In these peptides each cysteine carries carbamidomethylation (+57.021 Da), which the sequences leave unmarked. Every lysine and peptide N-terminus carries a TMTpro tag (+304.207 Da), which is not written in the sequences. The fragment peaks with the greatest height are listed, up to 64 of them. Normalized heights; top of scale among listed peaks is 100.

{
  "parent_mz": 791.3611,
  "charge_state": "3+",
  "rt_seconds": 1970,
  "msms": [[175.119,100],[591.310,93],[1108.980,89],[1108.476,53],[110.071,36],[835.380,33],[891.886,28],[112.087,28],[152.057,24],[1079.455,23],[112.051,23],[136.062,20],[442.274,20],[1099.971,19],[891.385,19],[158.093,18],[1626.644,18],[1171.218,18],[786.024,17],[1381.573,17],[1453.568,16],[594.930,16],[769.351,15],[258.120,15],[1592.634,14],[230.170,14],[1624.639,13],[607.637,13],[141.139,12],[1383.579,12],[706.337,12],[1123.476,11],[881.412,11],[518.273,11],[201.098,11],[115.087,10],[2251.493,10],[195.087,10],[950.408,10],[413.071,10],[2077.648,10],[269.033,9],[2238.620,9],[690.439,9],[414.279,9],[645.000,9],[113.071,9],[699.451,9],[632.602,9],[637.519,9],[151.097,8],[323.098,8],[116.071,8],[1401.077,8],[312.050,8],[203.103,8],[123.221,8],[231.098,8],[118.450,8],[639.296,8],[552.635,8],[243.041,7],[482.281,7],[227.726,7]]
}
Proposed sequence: HQGHRDEEEDEDVSTER
Reliability: 99%
Not ruled out: none found
Modifications: only the fixed ones | Elemental formula: C88[13C]7H147N29[15N]2O40 | Calculated monoisotopic mass: 2371.0597 Da | Precursor error: +0.7 ppm | Cleavages seen: 8 of 16 | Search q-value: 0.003 | Measured neutral mass: 2371.061 Da | Order not fixed by the main ion series: Q2-D6, V13-E16
Labelled peaks:
- 175.119: y1 +R
- 591.310: y5
- 706.337: y6 +D
- 835.380: y7 +E
- 950.408: y8 +D
- 1079.455: y9 +E
- 442.274: b1 +H
- 518.273: b6++
- 769.351: b10++
- 891.385: b12++ +ED
- 158.093: y1-NH3
- 414.279: a1
- 110.071: imm. H
- 112.087: imm. R-NH3
- 891.886: b12++ isotope

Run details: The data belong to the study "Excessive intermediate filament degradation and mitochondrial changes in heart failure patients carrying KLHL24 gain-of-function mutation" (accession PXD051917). The sample comes from Homo sapiens. Enzyme: trypsin. Fragment spectra were generated by HCD and measured on Orbitrap Exploris 480.